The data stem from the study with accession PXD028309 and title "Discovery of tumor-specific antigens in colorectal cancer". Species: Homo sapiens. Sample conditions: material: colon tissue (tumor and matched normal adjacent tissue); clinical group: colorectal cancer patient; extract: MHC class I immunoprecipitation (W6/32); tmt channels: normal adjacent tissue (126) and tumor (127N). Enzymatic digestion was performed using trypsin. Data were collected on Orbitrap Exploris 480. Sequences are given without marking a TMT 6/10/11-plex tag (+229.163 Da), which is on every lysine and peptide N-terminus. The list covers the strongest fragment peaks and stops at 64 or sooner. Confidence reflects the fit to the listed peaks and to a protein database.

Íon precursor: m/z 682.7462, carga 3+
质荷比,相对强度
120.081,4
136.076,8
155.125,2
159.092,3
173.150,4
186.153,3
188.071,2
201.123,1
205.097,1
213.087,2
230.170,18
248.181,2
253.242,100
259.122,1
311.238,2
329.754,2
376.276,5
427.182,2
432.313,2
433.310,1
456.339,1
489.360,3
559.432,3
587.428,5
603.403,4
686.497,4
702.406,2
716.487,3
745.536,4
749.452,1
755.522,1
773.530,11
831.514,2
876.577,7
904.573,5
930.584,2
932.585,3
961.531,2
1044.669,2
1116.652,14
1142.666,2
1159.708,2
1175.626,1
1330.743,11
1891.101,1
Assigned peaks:
tag ion 230.170
y1+ 376.276
internal PDVD 427.182
y2+ 489.360
a1+ 559.432
b1+ 587.428
y3+ 603.403
b2+ 686.497
y4+ 716.487
a3+ 745.536
b3-H2O+ 755.522
b3+ 773.530
y5+ 831.514
a4+ 876.577
b4+ 904.573
y6+ 930.584
b6+ 1116.652
y8+ 1142.666
b8+ 1330.743
Leading candidate: KVSMPDVDLNLK (prob. 99%)
Mass error: +0.2 ppm
Bonds covered: 10 of 11
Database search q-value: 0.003
Species: Homo sapiens
Neutral mass: 2045.217 Da